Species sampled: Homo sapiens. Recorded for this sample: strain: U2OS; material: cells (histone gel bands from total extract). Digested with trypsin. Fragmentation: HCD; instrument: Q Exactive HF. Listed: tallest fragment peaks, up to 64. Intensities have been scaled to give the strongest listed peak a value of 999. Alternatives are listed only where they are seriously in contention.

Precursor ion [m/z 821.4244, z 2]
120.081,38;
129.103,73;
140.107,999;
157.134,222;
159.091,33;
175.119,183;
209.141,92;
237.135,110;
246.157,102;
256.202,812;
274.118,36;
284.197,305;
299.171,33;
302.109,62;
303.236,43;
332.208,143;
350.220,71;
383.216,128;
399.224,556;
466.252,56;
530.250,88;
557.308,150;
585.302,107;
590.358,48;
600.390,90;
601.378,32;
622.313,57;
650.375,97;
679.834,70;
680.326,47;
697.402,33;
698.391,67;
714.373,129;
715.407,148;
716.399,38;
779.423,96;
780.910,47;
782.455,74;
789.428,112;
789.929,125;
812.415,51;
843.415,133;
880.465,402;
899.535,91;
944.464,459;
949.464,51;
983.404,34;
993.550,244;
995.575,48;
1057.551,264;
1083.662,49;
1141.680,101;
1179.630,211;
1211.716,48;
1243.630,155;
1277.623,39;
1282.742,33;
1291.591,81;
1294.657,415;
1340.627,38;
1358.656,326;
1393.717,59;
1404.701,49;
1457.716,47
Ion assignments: 175.119: y1 +R, 246.157: y2 +A, 383.216: y3 +H, 530.250: y4 +M(+15.99), 714.373: y5 +K(+56.03), 843.415: y6 +E, 944.464: y7 +T, 1057.551: y8 +L, 1243.630: y9 +W, 622.313: y9^2+, 1358.656: y10 +D, 679.834: y10^2+, 1457.716: y11 +V, 284.197: b2 +K(+56.03)V, 399.224: b3 +D, 585.302: b4 +W, 698.391: b5 +L, 466.252: y4-CH4SO, 650.375: y5-CH4SO, 779.423: y6-CH4SO, 880.465: y7-CH4SO, 993.550: y8-CH4SO, 1179.630: y9-CH4SO, 1294.657: y10-CH4SO, 1393.717: y11-CH4SO, 157.134: a1, 256.202: a2, 557.308: a4, 789.428: p-CH4SO^2+, 812.415: p-H2O^2+, 159.091: imm(W), 789.929: p-CH4SO^2+ isotope
Possible peptides:
* K(+56.03)VDWLTEK(+56.03)M(+15.99)HAR (0.90)
Modified residues: propionylation on K1, propionylation on K8 and oxidation on M9
Calculated mass: 1640.8345 Da
Explained intensity: 68%
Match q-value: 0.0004
Precursor neutral mass: 1640.834 Da